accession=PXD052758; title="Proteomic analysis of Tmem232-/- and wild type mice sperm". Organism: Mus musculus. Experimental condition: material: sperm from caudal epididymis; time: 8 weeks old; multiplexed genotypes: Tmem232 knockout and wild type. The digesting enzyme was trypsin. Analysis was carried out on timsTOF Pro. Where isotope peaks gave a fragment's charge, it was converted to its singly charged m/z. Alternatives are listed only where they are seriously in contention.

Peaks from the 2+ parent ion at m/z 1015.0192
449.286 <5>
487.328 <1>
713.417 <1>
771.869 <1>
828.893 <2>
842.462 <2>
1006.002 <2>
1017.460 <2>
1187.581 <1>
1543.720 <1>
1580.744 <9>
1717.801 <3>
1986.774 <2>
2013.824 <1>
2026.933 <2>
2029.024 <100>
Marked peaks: 449.29 [b4], 487.33 [y4], 713.42 [y6], 771.87 [b14++], 842.46 [y7], 1006.00 [precursor-H2O++], 1187.58 [b11], 1580.74 [y14], 1717.80 [y15], 2029.02 [precursor]
Ranked matches:
1. VLVHPPQDGEDEPELVQK - fairly high
Chemical formula: C89H141N23O31; Backbone bonds with an ion: 5 of 17; Observed mass: 2028.024 Da